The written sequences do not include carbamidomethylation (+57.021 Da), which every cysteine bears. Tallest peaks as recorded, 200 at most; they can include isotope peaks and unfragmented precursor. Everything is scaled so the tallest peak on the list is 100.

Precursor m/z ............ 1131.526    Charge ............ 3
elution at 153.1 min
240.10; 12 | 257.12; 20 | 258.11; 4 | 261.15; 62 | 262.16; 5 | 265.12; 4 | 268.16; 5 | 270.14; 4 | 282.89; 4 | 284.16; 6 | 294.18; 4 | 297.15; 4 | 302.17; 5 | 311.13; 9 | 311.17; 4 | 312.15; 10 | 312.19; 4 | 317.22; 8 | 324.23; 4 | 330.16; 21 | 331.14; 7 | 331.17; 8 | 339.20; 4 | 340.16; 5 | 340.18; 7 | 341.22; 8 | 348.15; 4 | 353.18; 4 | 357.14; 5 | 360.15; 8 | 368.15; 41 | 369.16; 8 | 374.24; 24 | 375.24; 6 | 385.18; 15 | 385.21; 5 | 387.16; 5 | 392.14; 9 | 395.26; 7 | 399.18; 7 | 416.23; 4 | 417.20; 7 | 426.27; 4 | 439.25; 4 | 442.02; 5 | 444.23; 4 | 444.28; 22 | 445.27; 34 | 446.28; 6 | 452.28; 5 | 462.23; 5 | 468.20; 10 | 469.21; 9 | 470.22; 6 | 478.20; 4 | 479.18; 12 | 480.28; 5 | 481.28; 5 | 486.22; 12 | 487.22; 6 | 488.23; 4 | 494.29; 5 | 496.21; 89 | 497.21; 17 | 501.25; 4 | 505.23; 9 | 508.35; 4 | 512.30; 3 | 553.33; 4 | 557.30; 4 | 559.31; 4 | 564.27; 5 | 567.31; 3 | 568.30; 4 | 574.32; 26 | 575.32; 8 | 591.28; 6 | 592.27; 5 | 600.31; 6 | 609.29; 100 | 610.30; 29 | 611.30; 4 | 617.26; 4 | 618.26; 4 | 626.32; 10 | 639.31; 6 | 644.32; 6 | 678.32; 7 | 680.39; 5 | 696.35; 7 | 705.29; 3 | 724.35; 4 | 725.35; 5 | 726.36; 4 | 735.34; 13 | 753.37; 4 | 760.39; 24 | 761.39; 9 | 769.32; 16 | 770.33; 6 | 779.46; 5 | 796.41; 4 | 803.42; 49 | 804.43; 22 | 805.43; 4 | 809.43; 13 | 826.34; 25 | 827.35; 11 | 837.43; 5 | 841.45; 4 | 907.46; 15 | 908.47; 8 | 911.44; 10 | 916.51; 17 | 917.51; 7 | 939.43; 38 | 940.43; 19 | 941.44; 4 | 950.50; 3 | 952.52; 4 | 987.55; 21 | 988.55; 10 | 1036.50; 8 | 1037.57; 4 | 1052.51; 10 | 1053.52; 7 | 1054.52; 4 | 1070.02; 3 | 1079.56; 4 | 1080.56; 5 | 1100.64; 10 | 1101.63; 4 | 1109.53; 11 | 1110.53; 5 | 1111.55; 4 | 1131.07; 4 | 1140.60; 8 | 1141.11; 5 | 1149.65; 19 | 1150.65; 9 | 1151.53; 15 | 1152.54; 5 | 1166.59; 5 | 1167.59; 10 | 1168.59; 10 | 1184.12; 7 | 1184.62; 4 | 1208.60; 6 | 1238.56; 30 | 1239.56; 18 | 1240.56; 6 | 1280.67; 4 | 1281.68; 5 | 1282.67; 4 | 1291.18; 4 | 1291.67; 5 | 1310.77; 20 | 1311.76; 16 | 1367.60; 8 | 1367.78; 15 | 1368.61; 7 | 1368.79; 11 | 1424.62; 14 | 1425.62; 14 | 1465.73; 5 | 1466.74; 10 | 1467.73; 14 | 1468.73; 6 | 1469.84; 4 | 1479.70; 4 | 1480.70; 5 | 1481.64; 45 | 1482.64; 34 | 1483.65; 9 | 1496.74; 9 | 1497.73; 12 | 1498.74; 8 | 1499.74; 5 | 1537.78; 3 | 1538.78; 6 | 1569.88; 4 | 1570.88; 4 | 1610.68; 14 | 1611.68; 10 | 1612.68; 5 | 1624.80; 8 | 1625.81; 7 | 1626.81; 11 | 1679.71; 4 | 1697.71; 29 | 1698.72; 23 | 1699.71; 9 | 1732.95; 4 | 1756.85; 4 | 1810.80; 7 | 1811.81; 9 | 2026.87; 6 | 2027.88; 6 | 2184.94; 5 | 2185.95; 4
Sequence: (pyro)-QGAQQLCGILGVSASELSEGGESDEFWEALGGK, 0.99
Mods: cyclisation to pyroglutamate on the N-terminus
Chemical formula: C145H222N38O54S
Calculated mass: 3391.5514 Da
Explained intensity: 58%
Bonds covered: 26 of 32
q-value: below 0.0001
Species: Sparus aurata
Precursor neutral mass: 3391.556 Da
Fragment matches: 609.29 b6, 496.21 b5, 261.15 y3, 1481.64 y14, 368.15 b4, 939.43 b9, 1482.64 y14 M+1, 445.27 y5, 1238.56 y11, 610.30 b6 M+1, 1697.71 y16, 574.32 y6, 826.34 b8, 760.39 y7, 374.24 y4, 1698.72 y16 M+1, 330.16 int(SEL), 257.12 int(QQ), 940.43 b9 M+1, 1239.56 y11 M+1, 497.21 b5 M+1, 769.32 b7, 907.46 y8, 385.18 int(GAQQ), 1151.53 y10, 1425.62 y13 M+1, 1610.68 y15, 1424.62 y13, 240.10 b3, 479.18 b5-NH3, 1109.53 b11, 827.35 b8 M+1, 312.15 int(SEL-H2O), 1611.68 y15 M+1, 911.44 a9, 1052.51 b10, 392.14 int(DEF), 1483.65 y14 M+2, 761.39 y7 M+1, 1699.71 y16 M+2, 1811.81 y17 M+1, 908.47 y8 M+1, 331.17 int(SEL) M+1, 575.32 y6 M+1, 1367.60 y12, 1036.50 y9, 341.22 int(GILG), 369.16 b4 M+1, 1810.80 y17, 1368.61 y12 M+1, 331.14 int(LCG), 417.20 int(SELS), 1053.52 b10 M+1, 375.24 y4 M+1, 1208.60 b12, 770.33 b7 M+1, 2026.87 y19, 591.28 b6-H2O, 446.28 y5 M+1, 1240.56 y11 M+2, 2027.88 y19 M+1, 1612.68 y15 M+2, 1110.53 b11 M+1, 262.16 y3 M+1, 1152.54 y10 M+1, 340.16 a4, 592.27 b6-NH3, 387.16 int(WEA), 2184.94 y21, 941.44 b9 M+2, 2185.95 y21 M+1, 478.20 b5-H2O, 611.30 b6 M+2, 444.23 int(LCGI), 1054.52 b10 M+2, 1679.71 y16-H2O, 1111.55 b11 M+2

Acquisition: Source species: Sparus aurata. The sample: material: skin mucus; treatment: hypoxia. Digestion was done with trypsin. MS/MS acquired on Q Exactive.